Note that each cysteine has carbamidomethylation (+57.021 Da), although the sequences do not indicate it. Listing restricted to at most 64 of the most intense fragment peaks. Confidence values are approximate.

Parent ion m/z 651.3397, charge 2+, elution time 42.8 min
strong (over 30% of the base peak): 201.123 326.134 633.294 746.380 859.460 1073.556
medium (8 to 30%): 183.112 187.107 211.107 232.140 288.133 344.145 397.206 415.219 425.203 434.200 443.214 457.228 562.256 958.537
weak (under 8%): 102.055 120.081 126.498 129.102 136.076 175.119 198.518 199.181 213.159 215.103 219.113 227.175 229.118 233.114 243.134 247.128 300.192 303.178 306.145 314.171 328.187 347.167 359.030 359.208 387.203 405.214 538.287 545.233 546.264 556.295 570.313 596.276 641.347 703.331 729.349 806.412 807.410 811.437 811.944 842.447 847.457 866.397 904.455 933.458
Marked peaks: y(7) (746.380), y(8) (859.460), y(6) (633.294), y(10) (1073.556), b(3)-H2O (326.134), a(2) (201.123), b(3) (344.145), y(2) (232.140), b(4)-H2O (425.203), b(4) (443.214), y(5) (562.256), y(9) (958.537), b(2)-H2O (211.107), a(4) (415.219), y(4) (434.200), int(VD-CO) (187.107), b(2) (229.118), b(5) (556.295), b(5)-H2O (538.287), int(DVI) (328.187), a(1) (102.055), int(VD) (215.103), y(7)-NH3 (729.349), y(5)-NH3 (545.233), y(3) (347.167), y(1) (175.119), int(VI) (213.159), int(VDV) (314.171), int(IL-CO) (199.181), int(IL) (227.175)
First choice: EVDVILAQSDGR
Confidence in the match: 0.99
Mods: none | Explained intensity: 80% | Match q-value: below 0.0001 | Source protein: Amidase domain-containing protein (SMACR_07005, A0A8S8ZT19) | Location: 506-517 | Precursor neutral mass: 1300.665 Da | Termini: one end was not made by the enzyme | Order not fixed by the main ion series: E1-V2

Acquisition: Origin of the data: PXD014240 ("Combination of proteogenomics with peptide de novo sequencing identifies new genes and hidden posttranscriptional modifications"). The sample was sourced from Sordaria macrospora. Sample conditions: strain: R19027 (wild type); genotype: wild type; genome: PRJNA391581; material: mycelium; time: 7 days; medium: BMM liquid medium; method: trypsin digestion, pH 8. The peptides result from digestion with trypsin.